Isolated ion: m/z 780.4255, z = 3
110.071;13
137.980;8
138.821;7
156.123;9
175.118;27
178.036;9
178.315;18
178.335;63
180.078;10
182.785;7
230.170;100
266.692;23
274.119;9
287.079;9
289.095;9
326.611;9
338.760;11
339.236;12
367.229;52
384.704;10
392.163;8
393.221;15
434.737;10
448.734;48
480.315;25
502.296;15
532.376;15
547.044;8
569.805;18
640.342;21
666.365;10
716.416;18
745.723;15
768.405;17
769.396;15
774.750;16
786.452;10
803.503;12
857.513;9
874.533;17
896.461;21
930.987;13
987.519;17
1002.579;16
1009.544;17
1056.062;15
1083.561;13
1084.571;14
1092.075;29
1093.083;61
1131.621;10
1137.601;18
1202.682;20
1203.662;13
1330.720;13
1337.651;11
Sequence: [+229.1629]-HLC[+57.0215]QQLQAEQAAAEK[+229.1629]R - 99%
Formula: C93[13C]8H169N29[15N]2O30S
Precursor mass error: -1.5 ppm
Matched intensity: 53%
Backbone bonds with an ion: 13 of 15
From protein: Nuclear mitotic apparatus protein 1 (NUMA1, Q14980)
Position in protein: 1365-1380
Explained peaks:
ion	m/z
tag ion	230.170
b1	367.229
b5²⁺	448.734
y1	175.118
b2	480.315
y2²⁺	266.692
b3	640.342
b5	896.461
y9	1202.682
b7	1137.601
b6	1009.544
b4	768.405
y6	874.533
y7	1002.579
precursor-NH3³⁺	774.750
y2	532.376
immonium H	110.071
y10	1330.720
y5	803.503
a1	339.236
y8	1131.621
b4²⁺	384.704
y12²⁺	786.452
y6-NH3	857.513
int. C[+57.0215]Q	289.095

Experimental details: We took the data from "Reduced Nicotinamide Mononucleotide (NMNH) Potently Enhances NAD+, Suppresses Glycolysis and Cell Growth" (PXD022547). Taxonomy: Homo sapiens. Sample conditions: material: cultured cells. Digestion of the proteins employed trypsin. Fragment spectra were generated by HCD and measured on Orbitrap Fusion Lumos.